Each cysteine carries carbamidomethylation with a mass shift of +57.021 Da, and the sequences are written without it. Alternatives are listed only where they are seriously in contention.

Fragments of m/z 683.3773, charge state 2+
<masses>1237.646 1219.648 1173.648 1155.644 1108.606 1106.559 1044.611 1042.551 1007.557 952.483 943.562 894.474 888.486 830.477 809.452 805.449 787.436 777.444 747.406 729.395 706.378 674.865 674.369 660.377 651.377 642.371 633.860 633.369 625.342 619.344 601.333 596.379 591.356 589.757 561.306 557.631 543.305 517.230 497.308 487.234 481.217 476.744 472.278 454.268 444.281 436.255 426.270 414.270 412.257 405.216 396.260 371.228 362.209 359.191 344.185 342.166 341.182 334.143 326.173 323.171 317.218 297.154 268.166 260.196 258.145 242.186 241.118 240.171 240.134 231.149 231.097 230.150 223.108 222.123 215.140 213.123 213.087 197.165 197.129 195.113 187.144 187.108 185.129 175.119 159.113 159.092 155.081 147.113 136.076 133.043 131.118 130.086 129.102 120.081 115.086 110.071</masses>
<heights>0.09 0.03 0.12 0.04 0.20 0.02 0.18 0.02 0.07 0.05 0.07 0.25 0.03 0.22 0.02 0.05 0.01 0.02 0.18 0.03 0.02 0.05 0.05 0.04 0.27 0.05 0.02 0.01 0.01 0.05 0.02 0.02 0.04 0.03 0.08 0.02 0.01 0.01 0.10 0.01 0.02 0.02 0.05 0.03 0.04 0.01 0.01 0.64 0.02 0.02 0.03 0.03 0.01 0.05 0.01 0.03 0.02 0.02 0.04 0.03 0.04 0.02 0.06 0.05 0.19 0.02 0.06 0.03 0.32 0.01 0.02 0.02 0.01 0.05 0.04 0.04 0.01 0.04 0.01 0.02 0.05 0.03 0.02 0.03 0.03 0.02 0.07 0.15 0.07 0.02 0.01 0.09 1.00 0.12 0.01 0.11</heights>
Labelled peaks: 147.113 = y1+ +K | 260.196 = y2+ +L | 317.218 = y3+ +G | 414.270 = y4+ +P | 561.306 = y5+ +M(+15.99) | 660.377 = y6+ +V | 747.406 = y7+ +S | 894.474 = y8+ +F | 1007.557 = y9+ +L | 1108.606 = y10+ +T | 1237.646 = y11+ +E | 258.145 = b2+ +KE | 359.191 = b3+ +T | 472.278 = b4+ +L | 619.344 = b5+ +F | 706.378 = b6+ +S | 805.449 = b7+ +V | 952.483 = b8+ +M(+15.99) | 476.744 = b8++ | 1106.559 = b10+ +PG | 1219.648 = b11+ +L | 129.102 = y1-H2O+ | 130.086 = y1-NH3+ | 242.186 = y2-H2O+ | 396.260 = y4-H2O+ | 497.308 = y5-CH4SO+ | 596.379 = y6-CH4SO+ | 729.395 = y7-H2O+ | 830.477 = y8-CH4SO+ | 943.562 = y9-CH4SO+ | 1044.611 = y10-CH4SO+ | 1173.648 = y11-CH4SO+ | 240.134 = b2-H2O+ | 241.118 = b2-NH3+ | 341.182 = b3-H2O+ | 342.166 = b3-NH3+ | 454.268 = b4-H2O+ | 601.333 = b5-H2O+ | 787.436 = b7-H2O+ | 888.486 = b8-CH4SO+ | 1042.551 = b10-CH4SO+ | 1155.644 = b11-CH4SO+ | 230.150 = a2+ | 444.281 = a4+ | 651.377 = parent-CH4SO++ | 674.369 = parent-H2O++ | 674.865 = parent-NH3++ | 155.081 = int(PG) | 159.113 = int(SV-CO) | 187.108 = int(SV) | 187.144 = int(TL-CO) | 197.129 = int(TL-H2O) | 213.087 = int(ET-H2O) | 215.140 = int(TL) | 231.097 = int(ET) | 268.166 = int(PGL) | 326.173 = int(ETL-H2O) | 334.143 = int(SVM(+15.99)) | 344.185 = int(ETL) | 362.209 = int(TLF) | 120.081 = imm F
Candidates, best first:
1. KETLFSVM(+15.99)PGLK (prob. 99%)
Modifications: oxidation on M8
Monoisotopic mass: 1364.7374 Da
Intensity explained: 86%
Source protein: Inter-alpha-trypsin inhibitor heavy chain H4 (ITIH4, Q14624)
Residues: 815-826
Stretches of unproven order: none

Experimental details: Sample origin: Homo sapiens. Urine ultrafiltration separating proteins (retentate, digested) from endogenous peptides (filtrate); each fractionated into pooled fractions (3-5, 6, 7-9); LC-MS/MS on Q Exactive, duplicate injections. Recorded for this sample: material: urine; clinical group: healthy; extract: protein fraction (ultrafiltration retentate, digested); fraction: fraction 7-9; method: LC-MS/MS, Q Exactive. Fragmentation: HCD.